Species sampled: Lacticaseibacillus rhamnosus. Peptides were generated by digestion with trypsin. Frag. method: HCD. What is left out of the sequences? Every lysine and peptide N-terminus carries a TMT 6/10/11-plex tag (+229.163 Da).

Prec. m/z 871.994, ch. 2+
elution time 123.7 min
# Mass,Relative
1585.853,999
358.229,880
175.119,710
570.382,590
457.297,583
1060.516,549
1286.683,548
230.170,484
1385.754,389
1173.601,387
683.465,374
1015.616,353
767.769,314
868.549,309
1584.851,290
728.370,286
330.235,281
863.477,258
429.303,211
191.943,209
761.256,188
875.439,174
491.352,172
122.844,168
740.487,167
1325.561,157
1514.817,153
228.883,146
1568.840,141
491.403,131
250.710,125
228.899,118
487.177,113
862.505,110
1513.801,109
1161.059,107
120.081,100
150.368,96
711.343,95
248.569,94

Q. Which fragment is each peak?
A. 120.081 = immonium F | 175.119 = y1 | 230.170 = cleaved tag | 330.235 = a1 | 358.229 = b1 | 429.303 = a2 | 457.297 = b2 | 570.382 = b3 | 683.465 = b4 | 711.343 = y6-NH3 | 728.370 = y6 | 740.487 = b5 | 863.477 = p-NH3²⁺ | 868.549 = b6 | 875.439 = y7 | 1015.616 = b7 | 1060.516 = y9 | 1173.601 = y10 | 1286.683 = y11 | 1385.754 = y12

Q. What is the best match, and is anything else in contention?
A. QVLLGQFPNLNDR
Est. probability: 99%

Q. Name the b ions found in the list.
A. b1, b2, b3, b4, b5, b6 and b7.

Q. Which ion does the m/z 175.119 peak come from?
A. Peak m/z 175.119 -> y1: the last residue (R), charge 1+.

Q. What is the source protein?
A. Class I SAM-dependent methyltransferase (CYJ91_04235, A0AAP8J365), residues 305 to 317 (shared; other genes: 3).

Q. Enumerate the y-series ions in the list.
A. y1, y6, y7, y9, y10, y11 and y12.